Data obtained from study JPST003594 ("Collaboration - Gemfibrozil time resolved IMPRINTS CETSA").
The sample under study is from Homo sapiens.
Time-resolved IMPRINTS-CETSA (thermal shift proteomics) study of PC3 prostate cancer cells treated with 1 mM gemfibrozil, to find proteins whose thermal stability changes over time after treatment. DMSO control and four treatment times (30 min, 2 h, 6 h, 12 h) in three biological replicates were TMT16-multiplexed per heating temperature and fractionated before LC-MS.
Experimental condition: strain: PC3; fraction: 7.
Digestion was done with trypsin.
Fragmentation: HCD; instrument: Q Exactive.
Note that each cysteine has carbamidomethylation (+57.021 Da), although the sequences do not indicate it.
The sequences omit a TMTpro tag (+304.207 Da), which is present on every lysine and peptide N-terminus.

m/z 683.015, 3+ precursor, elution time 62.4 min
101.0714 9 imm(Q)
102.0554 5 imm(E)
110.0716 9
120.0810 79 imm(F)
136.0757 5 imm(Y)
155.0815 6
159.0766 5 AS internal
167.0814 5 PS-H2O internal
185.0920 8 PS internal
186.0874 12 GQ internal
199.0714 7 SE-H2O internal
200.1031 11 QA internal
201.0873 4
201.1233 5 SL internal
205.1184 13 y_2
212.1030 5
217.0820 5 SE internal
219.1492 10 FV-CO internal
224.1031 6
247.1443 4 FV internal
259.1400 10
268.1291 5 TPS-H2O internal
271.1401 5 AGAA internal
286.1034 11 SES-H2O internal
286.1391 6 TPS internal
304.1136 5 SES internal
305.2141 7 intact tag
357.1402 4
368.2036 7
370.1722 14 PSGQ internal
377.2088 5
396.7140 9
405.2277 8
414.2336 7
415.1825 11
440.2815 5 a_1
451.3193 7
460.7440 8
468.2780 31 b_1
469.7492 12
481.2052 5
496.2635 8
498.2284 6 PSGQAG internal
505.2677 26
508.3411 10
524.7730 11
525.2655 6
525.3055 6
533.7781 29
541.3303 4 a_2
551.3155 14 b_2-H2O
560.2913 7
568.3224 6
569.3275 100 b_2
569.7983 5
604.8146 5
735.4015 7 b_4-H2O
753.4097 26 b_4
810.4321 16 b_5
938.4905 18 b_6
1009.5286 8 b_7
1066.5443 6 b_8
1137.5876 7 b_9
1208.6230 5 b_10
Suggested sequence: YTPSGQAGAAASESLFVS (very strong)
Elemental formula: C84[13C]7H140N20[15N]2O31; Calculated mass: 2046.0230 Da; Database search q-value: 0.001; Residues whose order the peaks leave open: P3-S4, A11-F16, V17-S18